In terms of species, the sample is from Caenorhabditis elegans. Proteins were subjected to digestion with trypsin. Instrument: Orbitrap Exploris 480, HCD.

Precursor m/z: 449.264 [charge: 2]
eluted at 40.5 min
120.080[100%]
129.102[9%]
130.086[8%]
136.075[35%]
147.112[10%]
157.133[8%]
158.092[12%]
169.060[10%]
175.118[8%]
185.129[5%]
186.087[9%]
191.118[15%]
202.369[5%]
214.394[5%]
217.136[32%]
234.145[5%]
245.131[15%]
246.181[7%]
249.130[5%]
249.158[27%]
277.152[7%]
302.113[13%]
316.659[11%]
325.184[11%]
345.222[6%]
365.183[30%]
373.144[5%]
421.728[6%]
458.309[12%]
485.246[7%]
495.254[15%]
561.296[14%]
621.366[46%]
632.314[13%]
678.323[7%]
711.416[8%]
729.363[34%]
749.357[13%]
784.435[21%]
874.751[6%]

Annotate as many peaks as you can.
m/z 621.366: y5
m/z 136.075: Imm-Y
m/z 249.158: a2
m/z 784.435: y6
m/z 158.092: y1-NH3
m/z 458.309: y4
m/z 175.118: y1
m/z 277.152: b2
m/z 345.222: y3

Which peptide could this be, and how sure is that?
IYYIGLR
Probability: 0.98

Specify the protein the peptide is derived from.
PITH domain-containing protein ZK353.9 (ZK353.9, Q95ZI6), residues 164 to 170.

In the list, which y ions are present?
y1, y3, y4, y5 and y6.

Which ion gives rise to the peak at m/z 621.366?
The m/z 621.366 peak is y5, meaning the last 5 residues (YIGLR), charge 1+.

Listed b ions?
b2.